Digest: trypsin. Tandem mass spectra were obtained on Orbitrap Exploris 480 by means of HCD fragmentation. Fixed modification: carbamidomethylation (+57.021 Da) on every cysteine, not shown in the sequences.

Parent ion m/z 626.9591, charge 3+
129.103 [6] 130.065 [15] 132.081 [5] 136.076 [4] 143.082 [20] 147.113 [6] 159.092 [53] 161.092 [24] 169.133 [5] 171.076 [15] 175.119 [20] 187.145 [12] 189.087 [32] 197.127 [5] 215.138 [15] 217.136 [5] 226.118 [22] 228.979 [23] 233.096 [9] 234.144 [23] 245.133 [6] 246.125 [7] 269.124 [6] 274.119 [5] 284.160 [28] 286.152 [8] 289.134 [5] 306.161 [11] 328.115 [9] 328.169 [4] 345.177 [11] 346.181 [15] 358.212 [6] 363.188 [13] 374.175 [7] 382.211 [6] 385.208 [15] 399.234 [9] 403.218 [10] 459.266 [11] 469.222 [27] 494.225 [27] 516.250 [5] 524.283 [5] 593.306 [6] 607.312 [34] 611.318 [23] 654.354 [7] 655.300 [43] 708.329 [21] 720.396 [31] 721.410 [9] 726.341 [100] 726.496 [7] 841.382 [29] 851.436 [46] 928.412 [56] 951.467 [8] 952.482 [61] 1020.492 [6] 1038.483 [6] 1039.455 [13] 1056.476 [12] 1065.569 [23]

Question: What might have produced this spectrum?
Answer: ERIPDDPQSWWYMR
ID confidence: 99%
Other possibilities: -

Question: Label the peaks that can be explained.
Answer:
mz,ion
175.119,y1 +R
306.161,y2 +M
469.222,y3 +Y
655.300,y4 +W
841.382,y5 +W
928.412,y6 +S
1056.476,y7 +Q
286.152,b2 +ER
399.234,b3 +I
611.318,b5 +PD
726.341,b6 +D
951.467,b8 +PQ
1038.483,b9 +S
289.134,y2-NH3
1039.455,y7-NH3
269.124,b2-NH3
382.211,b3-NH3
593.306,b5-H2O
708.329,b6-H2O
1020.492,b9-H2O
226.118,int PQ
246.125,int SW-CO
274.119,int SW
328.115,int PDD
136.076,imm. Y
159.092,imm. W
Likely co-fragmented peptide: STLTMIIMESK/2 at m/z 627.33, with y1 147.113, b2 189.087, y2 234.144, y3 363.188, b4 403.218, y4 494.225, y5 607.312, y6 720.396, y7 851.436, y8 952.482, y9 1065.569